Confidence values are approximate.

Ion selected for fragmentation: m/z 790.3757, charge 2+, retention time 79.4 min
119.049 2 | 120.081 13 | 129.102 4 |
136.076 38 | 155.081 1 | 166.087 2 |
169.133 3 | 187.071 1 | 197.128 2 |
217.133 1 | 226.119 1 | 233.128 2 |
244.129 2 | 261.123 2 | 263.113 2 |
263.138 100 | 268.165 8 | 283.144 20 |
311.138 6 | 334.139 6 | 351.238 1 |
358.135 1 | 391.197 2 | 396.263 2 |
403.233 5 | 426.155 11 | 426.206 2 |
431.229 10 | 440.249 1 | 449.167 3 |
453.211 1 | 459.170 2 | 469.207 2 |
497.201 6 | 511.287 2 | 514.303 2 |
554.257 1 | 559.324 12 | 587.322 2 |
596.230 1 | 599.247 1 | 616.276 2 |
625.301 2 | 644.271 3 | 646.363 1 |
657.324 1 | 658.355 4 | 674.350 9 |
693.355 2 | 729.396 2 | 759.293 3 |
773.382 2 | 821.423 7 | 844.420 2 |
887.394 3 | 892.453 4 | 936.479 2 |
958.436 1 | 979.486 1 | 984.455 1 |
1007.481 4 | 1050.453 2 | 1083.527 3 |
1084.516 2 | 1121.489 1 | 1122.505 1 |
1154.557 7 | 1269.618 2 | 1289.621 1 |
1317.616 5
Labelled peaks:
120.081 immonium F
136.076 immonium Y
166.087 y1
169.133 internal PV-CO
187.071 internal DA
197.128 internal PV
233.128 internal YP-CO
244.129 internal DK
261.123 internal YP
263.138 y2
268.165 internal PVA
283.144 a2
311.138 b2
334.139 internal FDA
391.197 internal FDK
396.263 internal KPVA
426.206 y3
431.229 internal PVAY
440.249 internal DKPV
449.167 internal DAFD
469.207 a4
497.201 b4
616.276 a5
644.271 b5
693.355 y6
759.293 b6
887.394 b7
936.479 y8
984.455 b8
1083.527 b9
1154.557 b10
1269.618 y11
1289.621 a11
1317.616 b11
Best match: YFDAFDKPVAYPF
P(correct): 0.99
Molecular formula: C80H102N14O20
Calculated mass: 1578.7395 Da
Precursor mass error: -1.7 ppm
From protein: Exo-1,4-beta glucosidase (PBR_0352, D8DY03)
Taxon: Segatella baroniae
Peptide ends: one end was not made by the enzyme

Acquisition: This one is from Segatella baroniae B14. Experimental condition: strain: B14; material: cells; medium: M2-B. The digestion used trypsin. The mass spectrometer used was Q Exactive HF, with HCD as the fragmentation method.